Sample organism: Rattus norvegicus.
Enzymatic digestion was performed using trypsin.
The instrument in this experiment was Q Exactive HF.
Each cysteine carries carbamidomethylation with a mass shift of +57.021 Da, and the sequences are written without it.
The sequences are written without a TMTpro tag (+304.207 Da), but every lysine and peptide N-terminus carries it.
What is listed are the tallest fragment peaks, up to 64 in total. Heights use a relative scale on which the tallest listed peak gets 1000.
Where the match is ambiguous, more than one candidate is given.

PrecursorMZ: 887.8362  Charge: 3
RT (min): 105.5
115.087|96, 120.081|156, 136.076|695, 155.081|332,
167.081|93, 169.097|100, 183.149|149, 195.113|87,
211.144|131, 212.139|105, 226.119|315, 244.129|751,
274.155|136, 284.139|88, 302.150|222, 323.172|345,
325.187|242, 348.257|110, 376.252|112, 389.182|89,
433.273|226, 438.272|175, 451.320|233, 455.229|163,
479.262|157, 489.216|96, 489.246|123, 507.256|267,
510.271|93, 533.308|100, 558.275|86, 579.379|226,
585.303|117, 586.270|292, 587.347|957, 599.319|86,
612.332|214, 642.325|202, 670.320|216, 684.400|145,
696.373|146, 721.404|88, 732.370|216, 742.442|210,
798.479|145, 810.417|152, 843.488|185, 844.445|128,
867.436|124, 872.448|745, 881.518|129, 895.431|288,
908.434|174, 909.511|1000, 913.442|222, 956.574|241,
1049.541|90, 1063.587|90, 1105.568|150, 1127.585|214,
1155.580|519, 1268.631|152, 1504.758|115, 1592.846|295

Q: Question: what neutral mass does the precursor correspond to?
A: 2660.487 Da, found by subtracting 1.00728 from the m/z and multiplying the difference by 3.

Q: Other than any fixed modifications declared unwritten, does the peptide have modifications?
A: No.

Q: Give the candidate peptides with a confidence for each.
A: YGSPYPWPLNLILTYQK
ID confidence: 0.99

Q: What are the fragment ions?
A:
  872.448 b5
  136.076 Y immonium
  1155.580 b7
  1592.846 b11
  325.187 int. PLN
  956.574 y5
  451.320 y1
  579.379 y2
  1127.585 a7
  612.332 b3
  742.442 y3
  843.488 y4
  438.272 int. PLNL
  721.404 int. PWPLNL